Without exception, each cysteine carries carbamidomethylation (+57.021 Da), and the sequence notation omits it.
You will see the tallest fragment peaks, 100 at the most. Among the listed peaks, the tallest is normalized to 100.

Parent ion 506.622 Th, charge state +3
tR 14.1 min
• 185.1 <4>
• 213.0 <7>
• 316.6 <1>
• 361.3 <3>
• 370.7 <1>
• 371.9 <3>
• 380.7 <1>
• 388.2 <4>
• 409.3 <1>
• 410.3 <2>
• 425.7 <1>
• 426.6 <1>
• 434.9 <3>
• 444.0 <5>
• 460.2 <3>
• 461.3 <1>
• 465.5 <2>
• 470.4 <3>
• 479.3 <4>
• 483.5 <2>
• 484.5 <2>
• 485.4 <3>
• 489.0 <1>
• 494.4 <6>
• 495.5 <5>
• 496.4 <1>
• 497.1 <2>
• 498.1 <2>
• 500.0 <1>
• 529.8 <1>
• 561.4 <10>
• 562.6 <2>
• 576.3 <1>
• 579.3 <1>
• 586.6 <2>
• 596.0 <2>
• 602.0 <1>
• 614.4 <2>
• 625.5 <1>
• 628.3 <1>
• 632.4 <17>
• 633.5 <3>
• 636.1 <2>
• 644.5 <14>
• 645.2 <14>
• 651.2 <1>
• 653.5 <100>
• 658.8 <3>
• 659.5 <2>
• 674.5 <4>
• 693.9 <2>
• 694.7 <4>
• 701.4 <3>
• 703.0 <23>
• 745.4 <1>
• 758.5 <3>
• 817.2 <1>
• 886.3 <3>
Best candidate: IVDKGTSGQATVTIK (secure, 99%)
Modifications: none; Formula: C65H116N18O23; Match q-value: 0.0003; Source protein: Ig domain-containing protein (FXB42_07885, A0A5D0WN88); Organism: Acetobacterium wieringae; Residues whose order the peaks leave open: K4-S7, T13-K15
Ion assignments:
185.1 → a2
213.0 → b2
361.3 → y3
460.2 → y4
479.3 → b10++
485.4 → a5
561.4 → y5
562.6 → y5 isotope
596.0 → y12++
632.4 → y6
633.5 → y6 isotope
644.5 → y13-H2O++
645.2 → y13-NH3++
653.5 → y13++
701.4 → b7
703.0 → y14++
758.5 → b8

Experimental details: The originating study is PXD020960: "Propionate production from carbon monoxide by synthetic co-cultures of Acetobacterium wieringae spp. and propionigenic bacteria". Species listed for the study: Acetobacterium wieringae and Anaerotignum neopropionicum DSM 3847. Sample conditions: strain: Acetobacterium wieringae strain JM + Anaerotignum neopropionicum DSM 3847; material: cell pellet; treatment: carbon monoxide with 20 mM acetate; medium: basal medium with 1 mM formate, 0.1 g/L yeast extract, 20 mM acetate, CO/N2/CO2 (50:30:20) headspace; time: day 4; extract: SDS lysate, in-gel trypsin digest; fraction: gel slice 1. The proteins were cleaved with trypsin. Tandem mass spectra were obtained on LTQ Orbitrap by means of CID fragmentation. MS2 resolution: low (0.5 m/z tolerance).